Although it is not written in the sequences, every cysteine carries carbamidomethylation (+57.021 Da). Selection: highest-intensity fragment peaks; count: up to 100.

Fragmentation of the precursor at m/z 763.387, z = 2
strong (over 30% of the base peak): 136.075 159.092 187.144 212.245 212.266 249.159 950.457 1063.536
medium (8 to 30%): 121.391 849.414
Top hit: LYWLTAESNTTAR 90%
Elemental formula: C68H104N18O22
Calculated monoisotopic mass: 1524.7573 Da
Explained intensity: 70%
Bond coverage: 3 of 12
Order not fixed by the main ion series: L1-W3, A6-R13
Fragment annotation: immonium Y 136.075, immonium W 159.092, a2 249.159, y8 849.414, y9 950.457, y10 1063.536

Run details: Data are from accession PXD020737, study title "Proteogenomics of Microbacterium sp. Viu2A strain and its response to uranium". organism=Microbacterium sp. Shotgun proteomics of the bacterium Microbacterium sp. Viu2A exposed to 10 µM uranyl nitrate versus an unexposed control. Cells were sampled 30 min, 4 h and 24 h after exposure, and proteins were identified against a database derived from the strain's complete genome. Sample conditions: strain: Viu2A. Enzyme used for proteolysis: trypsin. Source instrument: Q Exactive HF.